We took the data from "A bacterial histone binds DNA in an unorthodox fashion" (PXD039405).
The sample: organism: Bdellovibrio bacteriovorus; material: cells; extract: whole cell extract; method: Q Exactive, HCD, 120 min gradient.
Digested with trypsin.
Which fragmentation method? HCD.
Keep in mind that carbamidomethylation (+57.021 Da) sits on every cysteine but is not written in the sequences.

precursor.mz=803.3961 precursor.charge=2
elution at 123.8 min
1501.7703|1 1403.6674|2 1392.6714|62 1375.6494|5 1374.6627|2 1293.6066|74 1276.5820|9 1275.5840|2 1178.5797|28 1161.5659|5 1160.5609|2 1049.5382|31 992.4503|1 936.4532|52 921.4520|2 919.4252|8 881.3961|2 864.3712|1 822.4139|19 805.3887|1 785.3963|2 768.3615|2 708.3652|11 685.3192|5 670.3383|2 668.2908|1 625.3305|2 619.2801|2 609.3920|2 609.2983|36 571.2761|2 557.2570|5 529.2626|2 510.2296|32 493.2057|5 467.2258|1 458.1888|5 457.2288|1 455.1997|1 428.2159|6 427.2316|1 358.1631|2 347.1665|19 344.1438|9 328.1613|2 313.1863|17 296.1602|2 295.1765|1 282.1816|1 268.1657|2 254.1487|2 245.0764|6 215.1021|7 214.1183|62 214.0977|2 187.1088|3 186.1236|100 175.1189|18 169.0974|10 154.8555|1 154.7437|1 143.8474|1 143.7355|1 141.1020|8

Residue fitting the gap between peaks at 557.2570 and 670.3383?
The distance between the peaks is 113.0813, which fits the residue mass of leucine or isoleucine (L/I), 113.0841.

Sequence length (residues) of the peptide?
The peptide has 14 residues.

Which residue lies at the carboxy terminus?
Arginine (R).

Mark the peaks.
175.1189: y1 | 347.1665: y3 | 510.2296: y4 | 609.2983: y5 | 708.3652: y6 | 822.4139: y7 | 936.4532: y8 | 1049.5382: y9 | 1178.5797: y10 | 1293.6066: y11 | 1392.6714: y12 | 214.1183: b2 | 313.1863: b3 | 428.2159: b4 | 557.2570: b5 | 670.3383: b6 | 493.2057: y4-NH3 | 805.3887: y7-NH3 | 919.4252: y8-NH3 | 1160.5609: y10-H2O | 1275.5840: y11-H2O | 1276.5820: y11-NH3 | 1374.6627: y12-H2O | 1375.6494: y12-NH3 | 295.1765: b3-H2O | 296.1602: b3-NH3 | 881.3961: b8-NH3 | 186.1236: a2 | 529.2626: a5 | 187.1088: internal VD-CO | 215.1021: internal VD | 245.0764: internal DE | 328.1613: internal NNV | 344.1438: internal VDE | 358.1631: internal DEL | 427.2316: internal NNVV | 457.2288: internal VDEL

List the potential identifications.
1) NVVDELNNVVYGDR: high, 99%

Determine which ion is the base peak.
Identity of m/z 186.1236: a2 - the first 2 residues (NV), charge 1+, minus CO.